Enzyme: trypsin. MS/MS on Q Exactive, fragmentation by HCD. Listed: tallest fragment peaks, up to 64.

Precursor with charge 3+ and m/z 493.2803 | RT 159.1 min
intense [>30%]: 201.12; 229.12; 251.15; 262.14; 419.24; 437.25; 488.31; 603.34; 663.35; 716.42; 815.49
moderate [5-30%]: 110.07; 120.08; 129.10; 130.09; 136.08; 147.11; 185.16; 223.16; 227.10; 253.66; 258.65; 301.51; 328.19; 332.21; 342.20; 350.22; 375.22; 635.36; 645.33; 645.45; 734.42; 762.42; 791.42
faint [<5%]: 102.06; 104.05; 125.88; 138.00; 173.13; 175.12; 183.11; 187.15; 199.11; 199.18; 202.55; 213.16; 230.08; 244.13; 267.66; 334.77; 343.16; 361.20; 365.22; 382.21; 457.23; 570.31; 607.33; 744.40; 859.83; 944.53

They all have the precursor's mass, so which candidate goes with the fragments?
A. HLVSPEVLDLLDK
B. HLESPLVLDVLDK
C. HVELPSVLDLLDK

Choice A (HLVSPEVLDLLDK).

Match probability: 0.99
Fragment matches: b6 663.35, b4 437.25, y6 716.42, y5 603.34, b4-H2O 419.24, b2 251.15, y2 262.14, y4 488.31, int EV 229.12, y7 815.49, int EV-CO 201.12, b3 350.22, y3 375.22, b7 762.42, y1 147.11, int EVL 342.20, immonium H 110.07, a2 223.16, int PE 227.10, y1-H2O 129.10, b3-H2O 332.21, int VLD 328.19, y1-NH3 130.09, a7 734.42, b6-H2O 645.33, int LV-CO 185.16, a6 635.36, b5-H2O^2 258.65, y8 944.53, y2-H2O 244.13, b5^2 267.66, int PE-CO 199.11, b7-H2O 744.40, int EVLD 457.23, immonium E 102.06, int LV 213.16